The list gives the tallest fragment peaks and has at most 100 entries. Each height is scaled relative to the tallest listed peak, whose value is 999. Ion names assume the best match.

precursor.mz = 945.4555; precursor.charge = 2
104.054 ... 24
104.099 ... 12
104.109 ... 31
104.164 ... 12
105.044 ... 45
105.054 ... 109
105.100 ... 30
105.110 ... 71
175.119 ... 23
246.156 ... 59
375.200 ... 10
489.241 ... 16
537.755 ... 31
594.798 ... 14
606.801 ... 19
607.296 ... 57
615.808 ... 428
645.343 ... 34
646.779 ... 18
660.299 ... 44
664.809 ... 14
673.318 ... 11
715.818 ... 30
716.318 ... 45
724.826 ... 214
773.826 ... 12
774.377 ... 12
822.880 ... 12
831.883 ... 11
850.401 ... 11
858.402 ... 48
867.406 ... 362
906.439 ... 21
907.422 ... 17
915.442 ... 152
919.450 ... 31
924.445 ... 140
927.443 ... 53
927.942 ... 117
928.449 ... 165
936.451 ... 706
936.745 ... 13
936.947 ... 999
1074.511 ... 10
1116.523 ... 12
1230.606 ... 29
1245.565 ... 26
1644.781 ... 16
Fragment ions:
| m/z | ion |
|---|---|
| 936.947 | p-NH3++ |
| 936.451 | p-H2O++ |
| 615.808 | y9++ |
| 724.826 | y11++ |
| 246.156 | y2 |
| 607.296 | y9-NH3++ |
| 858.402 | b14++ |
| 716.318 | y11-NH3++ |
| 660.299 | b6 |
| 645.343 | y5 |
| 715.818 | y11-H2O++ |
| 1230.606 | y9 |
| 1245.565 | b10 |
| 175.119 | y1 |
| 606.801 | y9-H2O++ |
| 489.241 | y4 |
| 664.809 | y10-NH3++ |
| 1116.523 | b9 |
| 773.826 | y12-NH3++ |
| 822.880 | b13++ |
| 774.377 | y6 |
| 831.883 | y13++ |
| 673.318 | y10++ |
| 375.200 | y3 |
Suggested sequence: VKVDCDHYRERNEAR
Confidence: near certain, 99%
Other candidates: none close
Modified residues: none
Molecular formula: C77H124N28O26S
Intensity explained: 66%
Cleavages seen: 10 of 14
Precursor neutral mass: 1888.896 Da
Order not shown by the fragments: V1-K2, V3-D4, H7-R9

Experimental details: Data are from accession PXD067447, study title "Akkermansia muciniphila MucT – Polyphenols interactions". The sample was prepared from Akkermansia muciniphila ATCC BAA-835. Sample conditions: strain: MucT (ATCC BAA-835); material: cells; medium: basal medium; treatment: vehicle control; time: 21 h. Proteolytic enzyme: trypsin. The instrument was Orbitrap Exploris 480, and the fragmentation method was HCD.